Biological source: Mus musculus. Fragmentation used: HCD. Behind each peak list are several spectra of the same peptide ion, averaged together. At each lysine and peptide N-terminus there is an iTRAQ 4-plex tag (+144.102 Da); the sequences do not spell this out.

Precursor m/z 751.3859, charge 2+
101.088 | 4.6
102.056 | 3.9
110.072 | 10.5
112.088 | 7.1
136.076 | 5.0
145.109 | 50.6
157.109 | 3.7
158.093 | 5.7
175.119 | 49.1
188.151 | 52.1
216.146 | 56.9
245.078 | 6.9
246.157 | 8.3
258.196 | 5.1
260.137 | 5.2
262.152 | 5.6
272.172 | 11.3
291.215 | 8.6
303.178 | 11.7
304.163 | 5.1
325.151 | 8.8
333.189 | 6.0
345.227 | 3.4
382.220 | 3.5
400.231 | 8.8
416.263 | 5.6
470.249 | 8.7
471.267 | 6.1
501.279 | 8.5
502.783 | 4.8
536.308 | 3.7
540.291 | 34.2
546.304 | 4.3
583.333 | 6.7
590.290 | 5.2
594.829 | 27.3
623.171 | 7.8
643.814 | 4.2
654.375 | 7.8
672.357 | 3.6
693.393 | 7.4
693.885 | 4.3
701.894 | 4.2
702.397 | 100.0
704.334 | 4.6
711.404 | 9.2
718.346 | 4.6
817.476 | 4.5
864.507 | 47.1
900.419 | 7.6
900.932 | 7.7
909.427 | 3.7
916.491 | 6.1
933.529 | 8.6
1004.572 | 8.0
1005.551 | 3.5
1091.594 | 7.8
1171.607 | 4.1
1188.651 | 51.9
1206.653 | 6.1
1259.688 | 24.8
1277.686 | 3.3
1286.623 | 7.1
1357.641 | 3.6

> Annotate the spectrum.
y1+ +R = 175.12; y2+ +S = 262.15; y3+ +A = 333.19; y4+ +H = 470.25; y5+ +I = 583.33; y6+ +A = 654.38; y8+ +PL = 864.51; y12+ = 1286.62; y12++ = 643.81; b1+ +A = 216.15; b3+ +PS = 400.23; b4+ +A = 471.27; y1-H2O+ = 157.11; y1-NH3+ = 158.09; y9-H3PO4+ = 933.53; y10-H3PO4+ = 1004.57; y10-H3PO4++ = 502.78; y11-H3PO4+ = 1091.59; y11-H3PO4++ = 546.30; y12-H3PO4+ = 1188.65; y12-H3PO4++ = 594.83; b3-H2O+ = 382.22; b5-H3PO4+ = 540.29; b10-H3PO4++ = 536.31; a1+ = 188.15; p-H3PO4++ = 702.40; Imm-H = 110.07; Imm-R-NH3 = 112.09; tag ion = 145.11

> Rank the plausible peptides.
APSAS[Phospho]PLAIHASR, probability 99%